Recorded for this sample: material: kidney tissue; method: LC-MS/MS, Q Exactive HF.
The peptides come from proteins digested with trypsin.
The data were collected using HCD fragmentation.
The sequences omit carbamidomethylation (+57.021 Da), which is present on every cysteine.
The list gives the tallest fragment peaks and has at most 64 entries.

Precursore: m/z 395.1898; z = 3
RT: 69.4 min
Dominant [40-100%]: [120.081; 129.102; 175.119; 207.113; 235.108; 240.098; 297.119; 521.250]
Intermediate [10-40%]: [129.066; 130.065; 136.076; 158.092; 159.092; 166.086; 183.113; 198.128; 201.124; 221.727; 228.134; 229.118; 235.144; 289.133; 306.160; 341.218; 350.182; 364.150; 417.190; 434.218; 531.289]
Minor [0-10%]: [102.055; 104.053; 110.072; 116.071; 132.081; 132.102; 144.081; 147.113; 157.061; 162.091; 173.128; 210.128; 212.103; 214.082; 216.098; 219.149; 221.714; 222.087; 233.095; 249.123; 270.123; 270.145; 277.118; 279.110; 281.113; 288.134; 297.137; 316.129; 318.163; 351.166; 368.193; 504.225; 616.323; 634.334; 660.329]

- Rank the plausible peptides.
  SFEWLSQMR (confident, 99%)

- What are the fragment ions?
  175.119 is y1, 306.160 is y2, 434.218 is y3, 521.250 is y4, 634.334 is y5, 235.108 is b2, 364.150 is b3, 158.092 is y1-NH3, 289.133 is y2-NH3, 417.190 is y3-NH3, 504.225 is y4-NH3, 616.323 is y5-H2O, 207.113 is a2, 173.128 is internal LS-CO, 183.113 is internal LS-H2O, 201.124 is internal LS, 216.098 is internal SQ, 249.123 is internal FE-CO, 277.118 is internal FE, 288.134 is internal EW-CO, 316.129 is internal EW, 102.055 is imm. E, 104.053 is imm. M, 120.081 is imm. F, 159.092 is imm. W

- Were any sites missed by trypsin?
  Zero missed sites.